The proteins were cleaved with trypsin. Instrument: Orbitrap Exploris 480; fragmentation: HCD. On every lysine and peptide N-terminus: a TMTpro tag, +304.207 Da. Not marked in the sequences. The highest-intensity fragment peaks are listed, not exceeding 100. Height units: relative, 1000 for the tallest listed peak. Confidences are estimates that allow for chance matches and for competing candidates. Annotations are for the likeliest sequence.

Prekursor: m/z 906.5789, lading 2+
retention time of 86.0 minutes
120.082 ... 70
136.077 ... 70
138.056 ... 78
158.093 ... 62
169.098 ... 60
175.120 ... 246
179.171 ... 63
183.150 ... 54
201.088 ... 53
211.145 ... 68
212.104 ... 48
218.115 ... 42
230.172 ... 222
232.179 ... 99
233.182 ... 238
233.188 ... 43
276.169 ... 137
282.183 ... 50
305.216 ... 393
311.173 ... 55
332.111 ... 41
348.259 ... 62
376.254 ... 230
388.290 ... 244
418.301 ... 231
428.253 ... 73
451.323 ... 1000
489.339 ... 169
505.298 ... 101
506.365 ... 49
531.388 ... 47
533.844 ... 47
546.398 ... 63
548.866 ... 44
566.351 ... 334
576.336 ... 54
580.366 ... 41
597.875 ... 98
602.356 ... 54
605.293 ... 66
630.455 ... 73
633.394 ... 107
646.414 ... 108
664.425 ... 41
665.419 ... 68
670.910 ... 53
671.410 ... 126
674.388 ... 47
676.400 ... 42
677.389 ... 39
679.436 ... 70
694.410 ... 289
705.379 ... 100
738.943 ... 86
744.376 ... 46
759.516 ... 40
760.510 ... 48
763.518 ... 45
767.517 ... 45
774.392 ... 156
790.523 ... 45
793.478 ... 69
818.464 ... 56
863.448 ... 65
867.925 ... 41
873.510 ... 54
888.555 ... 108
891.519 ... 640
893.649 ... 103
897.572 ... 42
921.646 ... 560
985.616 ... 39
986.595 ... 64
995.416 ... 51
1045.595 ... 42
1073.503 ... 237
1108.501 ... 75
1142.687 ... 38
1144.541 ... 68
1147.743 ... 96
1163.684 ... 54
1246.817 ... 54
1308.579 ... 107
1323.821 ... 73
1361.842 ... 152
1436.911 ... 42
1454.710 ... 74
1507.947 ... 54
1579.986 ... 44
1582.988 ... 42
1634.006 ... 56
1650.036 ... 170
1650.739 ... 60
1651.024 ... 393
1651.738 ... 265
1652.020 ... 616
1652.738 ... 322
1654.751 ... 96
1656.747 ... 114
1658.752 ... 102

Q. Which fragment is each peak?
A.
* 451.323 = y1
* 566.351 = y2
* 665.419 = y3
* 891.519 = y5
* 1323.821 = y6
* 1436.911 = y7
* 376.254 = b1
* 489.339 = b2
* 921.646 = b3
* 1147.743 = b5
* 1246.817 = b6
* 1361.842 = b7
* 873.510 = y5-H2O
* 348.259 = a1
* 893.649 = a3
* 897.572 = precursor-H2O²⁺
* 305.216 = whole tag

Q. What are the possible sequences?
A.
#1 ALKPEVDK - 99%

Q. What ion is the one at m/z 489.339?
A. At m/z 489.339 the ion is b2, which denotes the first 2 residues (AL), charge 1+.